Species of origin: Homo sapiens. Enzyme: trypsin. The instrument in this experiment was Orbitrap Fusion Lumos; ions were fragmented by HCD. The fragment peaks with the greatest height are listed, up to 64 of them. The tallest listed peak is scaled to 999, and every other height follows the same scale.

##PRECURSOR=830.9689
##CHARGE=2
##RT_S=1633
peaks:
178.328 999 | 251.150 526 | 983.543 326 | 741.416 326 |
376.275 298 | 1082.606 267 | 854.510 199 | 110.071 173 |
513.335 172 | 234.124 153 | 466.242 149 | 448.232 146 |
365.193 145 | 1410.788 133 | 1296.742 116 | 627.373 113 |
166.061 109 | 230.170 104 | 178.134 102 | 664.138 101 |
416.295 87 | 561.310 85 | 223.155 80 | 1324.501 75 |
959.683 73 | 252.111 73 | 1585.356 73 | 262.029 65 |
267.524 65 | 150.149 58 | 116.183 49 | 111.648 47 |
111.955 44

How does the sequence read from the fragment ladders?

With m/z 830.9689 and charge 2+, the precursor has a neutral mass of 1659.923 Da.

The y series goes from the C-terminus, and its starting value is water plus a proton (19.018):
y1 376.275: +357.257 = K(+229.16)
y2 513.335: +137.060 = H
y3 627.373: +114.038 = N
y4 741.416: +114.043 = N
y5 854.510: +113.094 = L/I
y6 983.543: +129.033 = E
y7 1082.606: +99.063 = V
y9 1296.742: +214.136 = a mass that would fit L/I + T
y10 1410.788: +114.046 = N
Last y ion to MH+: 250.14 = a mass that would fit H + L/I

In the b series, reading runs from the N-terminus and begins at a proton (1.007):
b2 251.150: +250.143 = a mass that would fit H + L/I
b3 365.193: +114.043 = N
b4 466.242: +101.049 = T

Between the cleavages of b 466.242 and y 1082.606, by the precursor mass: 113.09 = L/I

So far the sequence reads (250.143 Da)NTLVELNNHK[TMT6plex], with masses in place of the unread parts. Any L could be I.

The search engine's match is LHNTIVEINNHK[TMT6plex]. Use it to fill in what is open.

- LH: calculated 250.143, observed 250.143
Total: 1659.926 Da calculated, 1659.923 Da from the precursor.

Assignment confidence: confident
Interpreted peaks: 110.07 (imm H); 223.16 (a2); 230.17 (cleaved tag); 251.15 (b2); 252.11 (internal HN); 365.19 (b3); 376.28 (y1); 448.23 (b4-H2O); 466.24 (b4); 513.34 (y2); 561.31 (b5-H2O); 627.37 (y3); 741.42 (y4); 854.51 (y5); 983.54 (y6); 1082.61 (y7); 1296.74 (y9); 1410.79 (y10)